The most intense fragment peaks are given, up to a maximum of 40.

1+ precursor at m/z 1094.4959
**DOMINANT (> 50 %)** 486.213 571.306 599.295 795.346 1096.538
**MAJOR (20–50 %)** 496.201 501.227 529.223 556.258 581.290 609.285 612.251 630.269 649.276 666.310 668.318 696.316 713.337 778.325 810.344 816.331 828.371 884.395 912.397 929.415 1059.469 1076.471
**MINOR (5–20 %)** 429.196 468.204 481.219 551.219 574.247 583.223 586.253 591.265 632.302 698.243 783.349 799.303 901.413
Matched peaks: 496.201 y4, 609.285 y5, 666.310 y6, 795.346 y7, 429.196 b4, 486.213 b5, 599.295 b6, 713.337 b7, 828.371 b8, 929.415 b9, 591.265 y5-H2O, 649.276 y6-NH3, 778.325 y7-NH3, 468.204 b5-H2O, 581.290 b6-H2O, 696.316 b7-NH3, 912.397 b9-NH3, 571.306 a6, 901.413 a9, 1076.471 p-H2O
Proposed peptides:
1. GEIEGLNDTF: 0.99
Formula: C47H71N11O19 | Theoretical neutral mass: 1093.4928 Da | Error: -3.8 ppm | Share of listed intensity explained: 55% | Bonds covered: 7 of 9 | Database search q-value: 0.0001 | Observed mass: 1093.489 Da | Residues the ladder does not order: G1-I3

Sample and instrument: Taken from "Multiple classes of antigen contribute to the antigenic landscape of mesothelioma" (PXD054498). Sampled organism(s): Homo sapiens. Take into account that no protease digestion was applied to these peptides. The peptides were measured on Bruker Daltonics timsTOF series.